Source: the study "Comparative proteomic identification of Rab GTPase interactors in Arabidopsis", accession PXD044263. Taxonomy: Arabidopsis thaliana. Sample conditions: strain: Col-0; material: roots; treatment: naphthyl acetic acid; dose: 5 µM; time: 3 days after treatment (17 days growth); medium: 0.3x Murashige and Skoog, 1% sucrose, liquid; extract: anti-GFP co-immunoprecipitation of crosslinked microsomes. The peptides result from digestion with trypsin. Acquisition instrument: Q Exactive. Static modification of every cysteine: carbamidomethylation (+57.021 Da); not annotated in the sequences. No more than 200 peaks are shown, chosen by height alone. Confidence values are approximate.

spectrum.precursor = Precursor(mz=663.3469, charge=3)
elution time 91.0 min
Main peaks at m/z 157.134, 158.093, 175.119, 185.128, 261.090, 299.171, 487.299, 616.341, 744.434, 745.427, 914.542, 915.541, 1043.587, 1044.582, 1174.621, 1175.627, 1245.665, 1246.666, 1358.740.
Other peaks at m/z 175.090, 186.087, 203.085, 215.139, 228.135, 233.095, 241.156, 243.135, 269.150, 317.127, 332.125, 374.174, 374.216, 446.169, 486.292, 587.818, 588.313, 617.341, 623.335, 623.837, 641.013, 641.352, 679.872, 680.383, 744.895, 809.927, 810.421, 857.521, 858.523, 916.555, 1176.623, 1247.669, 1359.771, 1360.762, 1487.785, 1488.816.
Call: AINAMELAMEGLKEIQAR [0.99]
Modified residues: none; Chemical formula: C84H146N24O27S2; Precursor error: -2.1 ppm; Share of listed intensity explained: 88%; Bond coverage: 15 of 17; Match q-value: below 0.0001; Precursor neutral mass: 1987.019 Da; Residues whose order the peaks leave open: A1-I2, Q16-A17
Explained peaks: 157.134 a2, 914.542 y8, 1245.665 y11, 1043.587 y9, 1174.621 y10, 915.541 y8 M+1, 744.434 y6, 1246.666 y11 M+1, 299.171 b3, 1175.627 y10 M+1, 261.090 internal ME, 487.299 y4, 1044.582 y9 M+1, 616.341 y5, 185.128 b2, 158.093 y1-NH3, 175.119 y1, 1358.740 y12, 1247.669 y11 M+2, 317.127 internal NAM, 186.087 internal NA, 587.818 y10++, 623.335 y11++, 1176.623 y10 M+2, 215.139 internal EL-CO, 679.872 y12++, 203.085 internal AM, 243.135 internal EL, 623.837 y11++ M+1, 374.174 internal MEL, 175.090 internal AM-CO, 233.095 internal ME-CO, 617.341 y5 M+1, 1487.785 y13, 332.125 internal AME, 857.521 y7, 858.523 y7 M+1, 446.169 internal NAME, 809.927 y14++, 228.135 internal IN, 374.216 y3